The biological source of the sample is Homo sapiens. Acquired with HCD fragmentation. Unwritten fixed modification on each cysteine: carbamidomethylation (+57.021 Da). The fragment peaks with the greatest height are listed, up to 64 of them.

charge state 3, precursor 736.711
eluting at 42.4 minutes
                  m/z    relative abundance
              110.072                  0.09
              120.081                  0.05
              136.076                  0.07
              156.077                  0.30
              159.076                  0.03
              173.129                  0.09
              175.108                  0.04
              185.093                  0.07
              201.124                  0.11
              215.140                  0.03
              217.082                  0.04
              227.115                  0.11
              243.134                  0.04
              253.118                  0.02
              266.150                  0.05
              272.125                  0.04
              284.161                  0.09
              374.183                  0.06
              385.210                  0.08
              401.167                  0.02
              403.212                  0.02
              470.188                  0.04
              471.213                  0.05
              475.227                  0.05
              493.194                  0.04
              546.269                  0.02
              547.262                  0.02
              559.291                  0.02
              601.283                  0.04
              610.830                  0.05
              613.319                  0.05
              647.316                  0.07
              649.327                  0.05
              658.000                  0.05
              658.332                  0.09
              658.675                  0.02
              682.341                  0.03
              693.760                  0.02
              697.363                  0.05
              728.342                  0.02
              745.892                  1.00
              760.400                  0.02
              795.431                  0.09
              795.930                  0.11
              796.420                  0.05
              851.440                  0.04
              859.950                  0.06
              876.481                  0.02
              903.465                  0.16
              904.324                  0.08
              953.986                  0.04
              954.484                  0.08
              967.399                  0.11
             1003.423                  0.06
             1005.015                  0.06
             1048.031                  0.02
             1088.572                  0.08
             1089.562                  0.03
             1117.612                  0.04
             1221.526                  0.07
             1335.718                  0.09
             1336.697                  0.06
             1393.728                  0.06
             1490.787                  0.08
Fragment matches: y1 +H (156.077) | y2 +A (227.115) | y3 +F (374.183) | y4 +T (475.227) | y5 +A (546.269) | y6 +T (647.316) | y7 +L (760.400) | y11 (1088.572) | y12++ +H (613.319) | y14 +PA (1393.728) | y14++ (697.363) | y15 +P (1490.787) | y15++ (745.892) | y16++ +V (795.431) | y17++ +E (859.950) | y18++ +S (903.465) | y19++ +T (953.986) | y21++ +ST (1048.031) | b2 +LS (201.124) | b3-H2O (284.161) | b4-H2O (385.210) | b6-H2O (601.283) | a2 (173.129) | int. SA (159.076) | int. LT (215.140) | int. SE (217.082) | int. PPA (266.150) | int. PPAH (403.212) | int. PPAHGS (547.262) | immonium H (110.072) | immonium F (120.081) | y16++ isotope (795.930) | y19++ isotope (954.484)
Best candidate: LSTTSEVPPAHGSALLTATFAH
Conf.: 99%
Modified residues: none
Chemical formula: C98H154N26O32
Theoretical neutral mass: 2207.1222 Da
Source protein: Hairy/enhancer-of-split related with YRPW motif protein 2 (HEY2, Q9UBP5)
Residues: 212-233
Species: Homo sapiens
Observed mass: 2207.111 Da